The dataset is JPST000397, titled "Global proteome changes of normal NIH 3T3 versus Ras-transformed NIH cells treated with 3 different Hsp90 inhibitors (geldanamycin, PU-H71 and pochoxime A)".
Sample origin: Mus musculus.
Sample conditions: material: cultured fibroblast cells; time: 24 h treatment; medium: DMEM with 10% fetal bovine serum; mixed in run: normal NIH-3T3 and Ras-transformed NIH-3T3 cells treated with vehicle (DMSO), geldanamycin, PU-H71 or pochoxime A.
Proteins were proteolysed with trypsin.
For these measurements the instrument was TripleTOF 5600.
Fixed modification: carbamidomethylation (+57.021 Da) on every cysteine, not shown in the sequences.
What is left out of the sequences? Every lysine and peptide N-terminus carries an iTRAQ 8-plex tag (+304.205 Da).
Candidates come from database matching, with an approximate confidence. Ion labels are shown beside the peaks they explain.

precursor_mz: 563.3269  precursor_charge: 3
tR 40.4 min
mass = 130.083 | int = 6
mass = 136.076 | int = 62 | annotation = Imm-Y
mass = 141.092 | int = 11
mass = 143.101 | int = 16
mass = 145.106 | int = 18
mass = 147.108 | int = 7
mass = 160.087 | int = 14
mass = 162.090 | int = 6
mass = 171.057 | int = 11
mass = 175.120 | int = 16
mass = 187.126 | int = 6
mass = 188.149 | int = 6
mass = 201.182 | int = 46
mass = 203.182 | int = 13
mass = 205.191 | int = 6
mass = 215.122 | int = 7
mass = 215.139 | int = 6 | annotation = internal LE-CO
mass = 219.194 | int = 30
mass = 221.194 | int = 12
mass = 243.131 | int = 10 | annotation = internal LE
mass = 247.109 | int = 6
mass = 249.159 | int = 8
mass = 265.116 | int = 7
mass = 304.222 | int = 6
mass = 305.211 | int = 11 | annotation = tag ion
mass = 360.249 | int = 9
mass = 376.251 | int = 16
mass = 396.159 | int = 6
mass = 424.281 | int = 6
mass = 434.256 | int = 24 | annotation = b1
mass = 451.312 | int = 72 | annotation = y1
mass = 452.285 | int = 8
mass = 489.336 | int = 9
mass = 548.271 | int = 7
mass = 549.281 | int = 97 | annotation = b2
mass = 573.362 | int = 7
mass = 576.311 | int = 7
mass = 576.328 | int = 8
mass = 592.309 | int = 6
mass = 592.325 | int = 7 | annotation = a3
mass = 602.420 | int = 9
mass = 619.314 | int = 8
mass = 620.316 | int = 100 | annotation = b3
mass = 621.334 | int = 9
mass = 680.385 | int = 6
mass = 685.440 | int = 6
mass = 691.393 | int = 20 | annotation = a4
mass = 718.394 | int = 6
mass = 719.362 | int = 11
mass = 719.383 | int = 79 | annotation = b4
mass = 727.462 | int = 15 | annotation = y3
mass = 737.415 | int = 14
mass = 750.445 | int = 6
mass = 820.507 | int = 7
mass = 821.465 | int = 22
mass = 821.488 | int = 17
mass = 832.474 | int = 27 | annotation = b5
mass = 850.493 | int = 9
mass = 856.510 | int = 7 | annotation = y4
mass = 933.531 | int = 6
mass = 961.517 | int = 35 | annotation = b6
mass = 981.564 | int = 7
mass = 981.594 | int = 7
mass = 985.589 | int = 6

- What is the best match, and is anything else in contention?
  EDAVLEYLK - near certain, 99%

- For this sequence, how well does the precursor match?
  The calculated m/z comes out at 563.3291, for an error of -3.8 ppm.

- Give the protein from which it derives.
  Moesin (Msn, P26041), residues 185 to 193.